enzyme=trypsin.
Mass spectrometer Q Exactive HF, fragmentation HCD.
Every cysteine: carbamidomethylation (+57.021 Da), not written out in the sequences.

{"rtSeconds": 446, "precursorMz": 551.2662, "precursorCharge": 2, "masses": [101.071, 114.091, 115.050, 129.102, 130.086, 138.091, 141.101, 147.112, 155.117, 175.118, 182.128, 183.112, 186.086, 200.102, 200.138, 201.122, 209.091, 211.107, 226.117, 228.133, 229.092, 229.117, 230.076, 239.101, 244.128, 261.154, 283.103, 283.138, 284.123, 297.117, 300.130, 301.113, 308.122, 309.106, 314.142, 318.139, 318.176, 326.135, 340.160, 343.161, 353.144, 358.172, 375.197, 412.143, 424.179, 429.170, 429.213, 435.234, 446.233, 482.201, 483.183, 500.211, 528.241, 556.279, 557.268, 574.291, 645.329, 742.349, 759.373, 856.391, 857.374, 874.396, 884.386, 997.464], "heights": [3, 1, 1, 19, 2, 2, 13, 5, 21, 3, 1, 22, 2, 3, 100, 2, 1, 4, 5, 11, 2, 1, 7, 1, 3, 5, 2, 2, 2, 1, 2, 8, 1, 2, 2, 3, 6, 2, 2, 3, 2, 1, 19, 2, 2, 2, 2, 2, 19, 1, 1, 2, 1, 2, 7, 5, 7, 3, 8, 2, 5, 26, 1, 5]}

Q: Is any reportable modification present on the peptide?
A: Modifications to report: none.

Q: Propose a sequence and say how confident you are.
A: NIDNAQAGGNK
Confidence in the match: 99%

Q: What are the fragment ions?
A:
101.071: imm(Q)
115.050: int. GG
129.102: y1-18
130.086: y1-17
147.112: y1
186.086: int. NA
200.102: int. AQ
200.138: a2
201.122: int. ID-28
211.107: b2-17
228.133: b2
229.092: int. GGN
229.117: int. ID
230.076: int. DN
244.128: y2-17
261.154: y2
300.130: int. AGGN
301.113: int. DNA
314.142: int. NAQ
318.176: y3
326.135: b3-17
343.161: b3
358.172: y4-17
375.197: y4
429.170: int. DNAQ
446.233: y5
528.241: b5
557.268: y6-17
574.291: y6
645.329: y7
742.349: y8-17
759.373: y8
856.391: y9-18
857.374: y9-17
874.396: y9

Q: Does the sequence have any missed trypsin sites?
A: No missed sites.

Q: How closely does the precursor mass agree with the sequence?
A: Theoretical m/z = 551.2678, thus error = -2.9 ppm.

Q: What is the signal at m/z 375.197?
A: m/z 375.197 represents y4, namely the last 4 residues (GGNK), charge 1+.